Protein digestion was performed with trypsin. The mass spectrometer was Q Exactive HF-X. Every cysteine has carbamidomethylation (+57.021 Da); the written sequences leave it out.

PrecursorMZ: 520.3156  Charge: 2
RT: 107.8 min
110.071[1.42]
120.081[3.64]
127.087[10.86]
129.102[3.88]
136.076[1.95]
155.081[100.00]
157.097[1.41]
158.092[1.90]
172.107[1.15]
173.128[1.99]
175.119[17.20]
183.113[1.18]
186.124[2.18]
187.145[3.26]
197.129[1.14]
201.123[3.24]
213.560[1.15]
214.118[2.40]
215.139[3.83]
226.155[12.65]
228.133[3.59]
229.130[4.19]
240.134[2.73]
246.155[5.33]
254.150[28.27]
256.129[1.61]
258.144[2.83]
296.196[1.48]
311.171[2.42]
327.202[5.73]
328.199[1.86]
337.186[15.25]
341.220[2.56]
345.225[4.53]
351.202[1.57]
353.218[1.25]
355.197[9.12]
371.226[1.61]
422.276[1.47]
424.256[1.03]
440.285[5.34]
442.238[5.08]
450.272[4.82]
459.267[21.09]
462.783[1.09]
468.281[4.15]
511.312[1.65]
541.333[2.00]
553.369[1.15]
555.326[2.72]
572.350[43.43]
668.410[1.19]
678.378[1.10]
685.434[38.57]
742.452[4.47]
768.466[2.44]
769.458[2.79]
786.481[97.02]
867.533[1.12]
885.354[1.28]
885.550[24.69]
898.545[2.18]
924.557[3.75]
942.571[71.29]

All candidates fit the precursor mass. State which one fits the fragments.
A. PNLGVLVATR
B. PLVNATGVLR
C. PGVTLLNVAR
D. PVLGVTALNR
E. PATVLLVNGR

C, which is PGVTLLNVAR.

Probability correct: 0.99
Peak identities: 175.12 is y1, 246.16 is y2, 345.23 is y3, 459.27 is y4, 572.35 is y5, 685.43 is y6, 786.48 is y7, 885.55 is y8, 942.57 is y9, 155.08 is b2, 254.15 is b3, 355.20 is b4, 468.28 is b5, 158.09 is y1-17, 229.13 is y2-17, 328.20 is y3-17, 442.24 is y4-17, 555.33 is y5-17, 668.41 is y6-17, 768.47 is y7-18, 769.46 is y7-17, 867.53 is y8-18, 924.56 is y9-18, 462.78 is y9-18^2, 337.19 is b4-18, 450.27 is b5-18, 678.38 is b7-17, 127.09 is a2, 226.16 is a3, 327.20 is a4, 440.29 is a5, 511.31 is precursor-18^2, 129.10 is GV-28 internal, 157.10 is GV internal, 173.13 is VT-28 internal, 183.11 is VT-18 internal, 186.12 is NV-28 internal, 187.15 is TL-28 internal, 197.13 is TL-18 internal, 201.12 is VT internal, 214.12 is NV internal, 215.14 is TL internal, 228.13 is LN internal, 240.13 is GVT-18 internal, 258.14 is GVT internal, 341.22 is LLN internal, 371.23 is GVTL internal